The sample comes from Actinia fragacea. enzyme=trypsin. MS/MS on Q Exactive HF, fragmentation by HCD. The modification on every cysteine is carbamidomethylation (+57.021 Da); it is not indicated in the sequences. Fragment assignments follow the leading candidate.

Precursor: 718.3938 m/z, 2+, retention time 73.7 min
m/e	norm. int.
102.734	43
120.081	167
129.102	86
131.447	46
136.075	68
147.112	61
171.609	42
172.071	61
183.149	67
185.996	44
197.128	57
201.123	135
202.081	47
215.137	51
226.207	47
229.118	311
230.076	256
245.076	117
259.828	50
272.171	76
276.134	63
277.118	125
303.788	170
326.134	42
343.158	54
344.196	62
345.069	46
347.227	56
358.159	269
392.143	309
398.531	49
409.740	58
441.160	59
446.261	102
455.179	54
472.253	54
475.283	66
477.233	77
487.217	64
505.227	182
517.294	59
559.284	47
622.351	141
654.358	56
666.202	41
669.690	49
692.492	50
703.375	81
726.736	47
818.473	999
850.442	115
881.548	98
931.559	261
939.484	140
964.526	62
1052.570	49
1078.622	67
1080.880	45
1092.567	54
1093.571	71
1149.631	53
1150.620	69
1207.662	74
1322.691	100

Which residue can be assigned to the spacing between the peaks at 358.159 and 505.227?
The residue matching the gap of 147.068 is phenylalanine (F), residue mass 147.068.

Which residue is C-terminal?
K = lysine.

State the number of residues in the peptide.
Residue count: 12.

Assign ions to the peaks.
ion	m/z
y1	147.112
y3	347.227
y4	475.283
y5	622.351
y7	818.473
y7++	409.740
y8	931.559
y9	1078.622
y10	1207.662
y11	1322.691
b2	229.118
b3	358.159
b4	505.227
y1-H2O	129.102
b4-H2O	487.217
a2	201.123
a4	477.233
int PV	197.128
int DE	245.076
int FQ	276.134
int EF	277.118
int PVF	344.196
int DEF	392.143
int PVFQ	472.253
int PVFQS	559.284
Imm-F	120.081

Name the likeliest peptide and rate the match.
IDEFLPVFQSLK
Reliability: very high, 99%
Not ruled out: none in contention

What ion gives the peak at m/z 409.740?
Ion y7++ is the peak at m/z 409.740: the last 7 residues (PVFQSLK), charge 2+.

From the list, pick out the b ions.
b2, b3 and b4.

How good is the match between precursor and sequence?
Theory gives m/z 718.3952; the error is then -2.0 ppm.

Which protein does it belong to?
Myosin-2 essential light chain-like (LOC116290646, A0A6P8HLU3, Actinia tenebrosa), residues 66 to 77.